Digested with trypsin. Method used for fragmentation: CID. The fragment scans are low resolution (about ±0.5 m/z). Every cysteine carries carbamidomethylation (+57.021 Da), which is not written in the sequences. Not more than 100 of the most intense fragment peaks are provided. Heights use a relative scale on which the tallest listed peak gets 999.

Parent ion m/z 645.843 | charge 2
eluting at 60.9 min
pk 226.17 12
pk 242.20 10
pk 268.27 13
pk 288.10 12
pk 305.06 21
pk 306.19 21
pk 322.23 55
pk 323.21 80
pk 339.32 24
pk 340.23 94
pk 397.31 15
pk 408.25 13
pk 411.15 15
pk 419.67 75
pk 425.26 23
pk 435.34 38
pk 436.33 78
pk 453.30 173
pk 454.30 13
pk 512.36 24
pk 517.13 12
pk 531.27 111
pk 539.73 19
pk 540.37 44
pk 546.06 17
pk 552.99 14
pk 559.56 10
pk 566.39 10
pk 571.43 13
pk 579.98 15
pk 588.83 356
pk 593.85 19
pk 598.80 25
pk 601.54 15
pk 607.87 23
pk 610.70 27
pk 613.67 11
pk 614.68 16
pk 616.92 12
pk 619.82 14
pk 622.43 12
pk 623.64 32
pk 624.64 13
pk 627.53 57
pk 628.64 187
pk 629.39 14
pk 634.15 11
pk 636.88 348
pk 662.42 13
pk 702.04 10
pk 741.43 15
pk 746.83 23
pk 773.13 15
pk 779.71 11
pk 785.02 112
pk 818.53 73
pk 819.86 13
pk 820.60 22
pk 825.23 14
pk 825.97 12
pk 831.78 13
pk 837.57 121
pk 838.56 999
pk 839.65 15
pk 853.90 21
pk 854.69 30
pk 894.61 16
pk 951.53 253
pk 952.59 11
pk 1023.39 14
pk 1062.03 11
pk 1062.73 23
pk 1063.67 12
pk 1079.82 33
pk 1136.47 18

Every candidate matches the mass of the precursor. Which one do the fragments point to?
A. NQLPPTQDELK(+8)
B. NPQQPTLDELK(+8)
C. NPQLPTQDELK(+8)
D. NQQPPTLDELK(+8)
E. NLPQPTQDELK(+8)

Choose C, NPQLPTQDELK(+8). A count of matched b and y ions gives 12 for A, 12 for B, 16 for C, 8 for D and 13 for E.

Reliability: very high, 99%
Peaks accounted for:
* 322.23 = b3-H2O
* 323.21 = b3-NH3
* 340.23 = b3
* 425.26 = a4
* 435.34 = b4-H2O
* 436.33 = b4-NH3
* 453.30 = b4
* 454.30 = b4 13C
* 512.36 = y4
* 531.27 = y9-H2O++
* 540.37 = y9++
* 588.83 = y10++
* 636.88 = precursor-H2O++
* 820.60 = y7-H2O
* 838.56 = y7
* 839.65 = y7 13C
* 951.53 = y8
* 952.59 = y8 13C
* 1062.73 = y9-NH3
* 1063.67 = y9-NH3 13C